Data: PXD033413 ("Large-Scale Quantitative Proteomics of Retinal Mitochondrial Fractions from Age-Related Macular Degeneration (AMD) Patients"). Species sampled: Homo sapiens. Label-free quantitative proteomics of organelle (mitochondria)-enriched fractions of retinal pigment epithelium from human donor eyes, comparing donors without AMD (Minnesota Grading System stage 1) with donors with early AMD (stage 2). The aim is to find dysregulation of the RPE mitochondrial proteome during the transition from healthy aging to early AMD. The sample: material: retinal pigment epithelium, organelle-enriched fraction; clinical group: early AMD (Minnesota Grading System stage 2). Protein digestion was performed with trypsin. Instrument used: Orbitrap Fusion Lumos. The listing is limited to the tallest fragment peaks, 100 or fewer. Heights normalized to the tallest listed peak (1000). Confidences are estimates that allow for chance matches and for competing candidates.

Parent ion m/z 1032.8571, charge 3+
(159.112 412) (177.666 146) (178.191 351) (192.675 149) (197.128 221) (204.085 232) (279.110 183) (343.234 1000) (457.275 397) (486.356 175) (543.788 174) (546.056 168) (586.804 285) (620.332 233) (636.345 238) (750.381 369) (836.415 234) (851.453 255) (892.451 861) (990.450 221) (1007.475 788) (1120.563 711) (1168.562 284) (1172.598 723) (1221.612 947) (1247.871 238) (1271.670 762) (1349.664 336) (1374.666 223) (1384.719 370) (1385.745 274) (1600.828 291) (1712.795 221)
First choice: SVQNLAHPPEVVLTDFQTLDGSQYNPVK (very likely, 90%)
Error: -2.2 ppm
Explained intensity: 72%
Bonds covered: 13 of 27
Residues the ladder does not order: S1-H7, P8-V11, T14-D15, G21-Q23, P26-K28
Fragment ions:
y3: 343.234
y11: 1221.612
y8: 892.451
y9: 1007.475
b12: 1271.670
b11: 1172.598
y10: 1120.563
a2: 159.112
y4: 457.275
b7: 750.381
y12: 1349.664
b15: 1600.828
b11++: 586.804
b12++: 636.345
y5: 620.332
y9-NH3: 990.450
PV internal: 197.128
y15: 1712.795